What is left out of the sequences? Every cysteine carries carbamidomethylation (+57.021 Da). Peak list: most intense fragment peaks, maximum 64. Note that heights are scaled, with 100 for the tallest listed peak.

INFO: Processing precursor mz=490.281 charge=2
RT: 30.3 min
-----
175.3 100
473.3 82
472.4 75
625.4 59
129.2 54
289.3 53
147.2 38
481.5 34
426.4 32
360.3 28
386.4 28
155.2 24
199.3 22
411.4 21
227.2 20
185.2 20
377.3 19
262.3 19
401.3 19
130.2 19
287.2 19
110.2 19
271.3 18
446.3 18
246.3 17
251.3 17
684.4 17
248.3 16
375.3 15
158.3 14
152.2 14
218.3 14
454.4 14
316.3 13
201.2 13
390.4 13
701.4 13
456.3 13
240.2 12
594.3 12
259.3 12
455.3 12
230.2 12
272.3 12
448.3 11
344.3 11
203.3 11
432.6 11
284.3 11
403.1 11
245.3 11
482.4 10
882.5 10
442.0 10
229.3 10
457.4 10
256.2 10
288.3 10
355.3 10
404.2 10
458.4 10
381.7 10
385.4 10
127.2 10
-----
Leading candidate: [Delta:H(2)C(2)]-AEKPAAPAAK, 0.85
Theoretical neutral mass: 978.5498 Da
Explained intensity: 31%
Neutral mass: 978.547 Da
Explained peaks: 129.2 y(1)-H2O; 147.2 y(1); 201.2 y(2)-NH3; 218.3 y(2); 227.2 b(2); 229.3 y(5)++; 271.3 y(3)-H2O; 289.3 y(3); 355.3 b(3); 377.3 y(8)++; 386.4 y(4); 442.0 y(9)++; 457.4 y(5); 481.5 prec-H2O++; 594.3 b(6); 625.4 y(7); 882.5 y(9)

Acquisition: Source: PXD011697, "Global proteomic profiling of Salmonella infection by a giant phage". Sampled organism(s): Salmonella phage SPN3US. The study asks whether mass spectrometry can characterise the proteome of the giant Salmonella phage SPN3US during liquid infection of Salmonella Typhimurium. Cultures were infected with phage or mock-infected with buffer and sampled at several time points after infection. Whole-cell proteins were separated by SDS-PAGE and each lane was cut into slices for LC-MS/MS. Sample details: material: cells; medium: M9CA medium with glucose. For digestion, trypsin was used. Acquisition was done on Orbitrap Fusion Lumos. Low-resolution MS/MS; allow 0.5 m/z on fragment masses.